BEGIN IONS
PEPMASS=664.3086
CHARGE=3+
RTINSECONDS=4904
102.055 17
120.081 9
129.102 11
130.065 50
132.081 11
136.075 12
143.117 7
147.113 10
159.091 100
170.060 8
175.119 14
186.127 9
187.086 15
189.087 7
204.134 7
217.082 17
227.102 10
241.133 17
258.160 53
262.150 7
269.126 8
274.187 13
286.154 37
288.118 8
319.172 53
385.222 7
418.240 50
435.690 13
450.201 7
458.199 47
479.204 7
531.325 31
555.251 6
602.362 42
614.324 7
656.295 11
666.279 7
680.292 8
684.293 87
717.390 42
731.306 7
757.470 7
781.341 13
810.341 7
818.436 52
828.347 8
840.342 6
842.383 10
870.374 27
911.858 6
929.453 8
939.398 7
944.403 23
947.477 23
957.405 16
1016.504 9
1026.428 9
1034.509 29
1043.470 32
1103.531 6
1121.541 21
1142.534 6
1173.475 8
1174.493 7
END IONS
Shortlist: {"ERGDPEWSSETDALVGSR": "99%"}
PTMs: none | Molecular formula: C82H127N25O33 | Mass error: +0.6 ppm | Explained intensity: 65% | Bond coverage: 14 of 17 | Stretches of unproven order: E1-D4
Fragment assignments: 175.119 y1, 262.150 y2, 319.172 y3, 418.240 y4, 531.325 y5, 602.362 y6, 717.390 y7, 818.436 y8, 947.477 y9, 1034.509 y10, 1121.541 y11, 458.199 b4, 555.251 b5, 684.293 b6, 870.374 b7, 435.690 b7++, 957.405 b8, 479.204 b8++, 1173.475 b10, 1016.504 y10-H2O, 1103.531 y11-H2O, 269.126 b2-NH3, 666.279 b6-H2O, 939.398 b8-H2O, 1026.428 b9-H2O, 102.055 a1, 656.295 a6, 842.383 a7, 189.087 int SE-CO, 217.082 int SE, 227.102 int PE, 288.118 int TDA, 159.091 W immonium

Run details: The analysed material came from Homo sapiens. Recorded for this sample: method: Q Exactive, LC-MS/MS. Fragmentation method: HCD.